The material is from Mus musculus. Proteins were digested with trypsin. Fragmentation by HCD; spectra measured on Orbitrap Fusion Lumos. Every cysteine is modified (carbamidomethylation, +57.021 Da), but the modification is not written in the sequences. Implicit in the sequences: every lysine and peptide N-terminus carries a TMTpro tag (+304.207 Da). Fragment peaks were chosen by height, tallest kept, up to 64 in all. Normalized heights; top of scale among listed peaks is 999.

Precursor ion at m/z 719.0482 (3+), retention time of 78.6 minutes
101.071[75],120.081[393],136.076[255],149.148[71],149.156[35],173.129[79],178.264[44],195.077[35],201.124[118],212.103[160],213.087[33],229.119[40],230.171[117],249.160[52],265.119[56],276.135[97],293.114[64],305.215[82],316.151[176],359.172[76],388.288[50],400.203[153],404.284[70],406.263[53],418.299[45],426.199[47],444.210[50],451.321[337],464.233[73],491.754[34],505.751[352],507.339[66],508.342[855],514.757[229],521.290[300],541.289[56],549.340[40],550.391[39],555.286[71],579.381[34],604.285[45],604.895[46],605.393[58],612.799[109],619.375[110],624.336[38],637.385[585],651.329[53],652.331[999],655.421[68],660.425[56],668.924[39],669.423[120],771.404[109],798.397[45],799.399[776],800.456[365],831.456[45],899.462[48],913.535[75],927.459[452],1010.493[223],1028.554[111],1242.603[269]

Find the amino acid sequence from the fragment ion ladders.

Precursor (3+) at m/z 719.0482: neutral mass 2154.123 Da.

From a start of water plus a proton (19.018), the y ions read from the C-terminal end:
y1 451.321: +432.303 = K(+304.21)
y2 508.342: +57.021 = G
y3 637.385: +129.043 = E
y4 800.456: +163.071 = Y
y5 913.535: +113.079 = L/I
y6 1028.554: +115.019 = D
Delta mass, final y ion to intact peptide (MH+): 1126.58 = residues not identified by this step

b-ion series, N-terminus onward, starting at 1.007 (a proton):
b1 406.263: +405.256 = T with the terminal +304.21
b2 521.290: +115.027 = D
b3 652.331: +131.041 = M
b4 799.399: +147.068 = F
b5 927.459: +128.060 = Q
b(n) 1242.603: +315.144 = residues not identified by this step

b 927.459 plus y 1028.554 differs from the neutral mass plus two protons by 200.12 = a gap, perhaps L/I + S, or T + V

Putting the steps together: TDMFQ{200.12}DLYEGK. This is not a full sequence. Mass does not tell L from I, so L stands for either.

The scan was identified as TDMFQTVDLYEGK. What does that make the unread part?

The gap of 200.12 is TV, calculated 200.116.
Whole peptide: calculated 2154.116 Da, measured 2154.123.

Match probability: 0.99
Fragment assignments:
451.321  y1
508.342  y2
637.385  y3
800.456  y4
913.535  y5
1028.554  y6
406.263  b1
521.290  b2
652.331  b3
799.399  b4
927.459  b5
1242.603  b8
619.375  y3-H2O
1010.493  b6-H2O
624.336  a3
771.404  a4
899.462  a5
173.129  int. TV-CO
201.124  int. TV
229.119  int. DL
265.119  int. YE-CO
276.135  int. FQ
293.114  int. YE
316.151  int. TVD
444.210  int. QTVD
101.071  immonium Q
120.081  immonium F
136.076  immonium Y
305.215  whole tag